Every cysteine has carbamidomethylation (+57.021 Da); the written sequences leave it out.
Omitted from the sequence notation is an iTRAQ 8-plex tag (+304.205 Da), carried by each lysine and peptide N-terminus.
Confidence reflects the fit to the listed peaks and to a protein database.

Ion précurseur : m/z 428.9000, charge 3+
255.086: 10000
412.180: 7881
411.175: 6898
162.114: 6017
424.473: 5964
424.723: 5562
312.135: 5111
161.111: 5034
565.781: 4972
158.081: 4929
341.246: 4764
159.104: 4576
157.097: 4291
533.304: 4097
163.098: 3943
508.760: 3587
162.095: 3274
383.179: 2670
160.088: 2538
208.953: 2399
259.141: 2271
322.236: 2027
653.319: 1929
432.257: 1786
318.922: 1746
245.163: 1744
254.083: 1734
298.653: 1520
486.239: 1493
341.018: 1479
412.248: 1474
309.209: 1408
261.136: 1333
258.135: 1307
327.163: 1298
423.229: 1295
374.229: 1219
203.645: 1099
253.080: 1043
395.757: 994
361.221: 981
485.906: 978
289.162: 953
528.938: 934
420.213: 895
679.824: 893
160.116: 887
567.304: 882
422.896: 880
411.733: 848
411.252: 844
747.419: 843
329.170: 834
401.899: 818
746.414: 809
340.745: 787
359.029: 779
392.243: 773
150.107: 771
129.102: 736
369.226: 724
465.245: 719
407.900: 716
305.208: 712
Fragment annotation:
| m/z | ion |
|---|---|
| 361.221 | y3 +SVR |
| 432.257 | y4 +A |
| 533.304 | y5 +T |
| 746.414 | y8 +GGV |
| 392.243 | b1 +S |
| 653.319 | b4 +M[Oxidation]GG |
| 422.896 | parent-H2O^3+ |
| 423.229 | parent-NH3^3+ |
Sequence: SM[Oxidation]GGVTASVR
Assignment confidence: fairly high
Modified residues: oxidation on M2
Molecular formula: C45[13C]7H93N16[15N]O18S
Monoisotopic mass: 1283.6810 Da
Matched intensity: 8%
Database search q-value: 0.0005
Source protein: biotin synthase (PTTT1_LOCUS25298, A0A8J9X4E4)
Organism: Phaeodactylum tricornutum
Order not fixed by the main ion series: S8-R10

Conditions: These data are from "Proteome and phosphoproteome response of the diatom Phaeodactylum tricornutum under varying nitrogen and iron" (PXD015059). The origin of the sample is Phaeodactylum tricornutum. The proteins were cleaved with trypsin. These spectra were measured on LTQ Orbitrap Velos.